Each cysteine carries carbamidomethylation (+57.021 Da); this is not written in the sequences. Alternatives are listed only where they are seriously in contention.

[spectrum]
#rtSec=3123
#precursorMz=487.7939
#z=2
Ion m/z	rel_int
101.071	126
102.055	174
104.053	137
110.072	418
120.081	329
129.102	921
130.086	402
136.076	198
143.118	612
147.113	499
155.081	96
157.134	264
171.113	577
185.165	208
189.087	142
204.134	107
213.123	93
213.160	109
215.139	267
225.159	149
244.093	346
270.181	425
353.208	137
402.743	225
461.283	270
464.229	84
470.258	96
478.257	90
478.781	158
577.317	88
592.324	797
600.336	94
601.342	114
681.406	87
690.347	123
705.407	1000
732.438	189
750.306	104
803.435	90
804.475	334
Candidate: GLVLMSRAK
P(correct): 0.99
Chemical formula: C42H79N13O11S; Calculated monoisotopic mass: 973.5743 Da; Precursor error: -1.0 ppm; Intensity explained: 63%; Backbone bonds with an ion: 6 of 8; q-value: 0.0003; Protein: Calnexin (CANX, P27824); Location: 119-127; Organism: Homo sapiens; Stretches of unproven order: G1-L2, R7-A8
Interpreted peaks:
| m/z | ion |
|---|---|
| 705.41 | y(6) |
| 129.10 | y(1)-H2O |
| 592.32 | y(5) |
| 143.12 | a(2) |
| 171.11 | b(2) |
| 147.11 | y(1) |
| 270.18 | b(3) |
| 130.09 | y(1)-NH3 |
| 804.48 | y(7) |
| 461.28 | y(4) |
| 402.74 | y(7)²⁺ |
| 185.17 | int(LV-CO) |
| 104.05 | immonium M |
| 353.21 | y(6)²⁺ |
| 601.34 | b(6) |
| 213.16 | int(LV) |

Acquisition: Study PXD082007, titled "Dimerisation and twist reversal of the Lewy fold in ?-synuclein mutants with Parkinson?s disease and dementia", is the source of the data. Biological source: Homo sapiens. Peptides were generated by digestion with trypsin. Fragmentation mode: HCD.